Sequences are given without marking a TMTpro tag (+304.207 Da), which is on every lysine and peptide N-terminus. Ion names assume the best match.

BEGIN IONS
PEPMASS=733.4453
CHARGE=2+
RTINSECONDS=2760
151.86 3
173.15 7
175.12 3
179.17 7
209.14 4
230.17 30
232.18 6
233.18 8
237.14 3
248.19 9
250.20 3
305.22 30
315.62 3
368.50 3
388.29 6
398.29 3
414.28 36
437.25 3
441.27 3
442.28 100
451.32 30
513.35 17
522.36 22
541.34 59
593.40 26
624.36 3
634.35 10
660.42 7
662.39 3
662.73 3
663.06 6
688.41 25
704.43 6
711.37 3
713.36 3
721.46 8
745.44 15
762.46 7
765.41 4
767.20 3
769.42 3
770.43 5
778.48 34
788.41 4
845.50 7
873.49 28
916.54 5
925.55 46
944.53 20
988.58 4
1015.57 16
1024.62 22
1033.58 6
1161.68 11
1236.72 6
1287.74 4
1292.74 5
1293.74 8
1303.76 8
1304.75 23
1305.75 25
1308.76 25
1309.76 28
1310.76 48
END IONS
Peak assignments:
| m/z | ion |
|---|---|
| 451.32 | y1 +K |
| 522.36 | y2 +A |
| 593.40 | y3 +A |
| 721.46 | y4 +Q |
| 778.48 | y5 +G |
| 925.55 | y6 +F |
| 1024.62 | y7 +V |
| 442.28 | b1 +H |
| 541.34 | b2 +V |
| 688.41 | b3 +F |
| 745.44 | b4 +G |
| 873.49 | b5 +Q |
| 437.25 | b5++ |
| 944.53 | b6 +A |
| 1015.57 | b7 +A |
| 704.43 | y4-NH3 |
| 414.28 | a1 |
| 513.35 | a2 |
| 660.42 | a3 |
| 845.50 | a5 |
| 916.54 | a6 |
| 305.22 | whole tag |
Suggested sequence: HVFGQAAK 99%
PTMs: only the fixed ones
Calculated monoisotopic mass: 1464.8698 Da
Precursor error: +4.2 ppm
Share of listed intensity explained: 61%
Protein match: Coronin-6 (Coro6, Q920M5)
Precursor neutral mass: 1464.876 Da
Order not fixed by the main ion series: none

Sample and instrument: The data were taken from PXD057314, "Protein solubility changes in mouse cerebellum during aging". The sample was taken from Mus musculus. The sample: run type: fraction series; material: cerebellum; fraction: 20. Protease for the digest: trypsin. Acquisition: HCD on Orbitrap Exploris 480.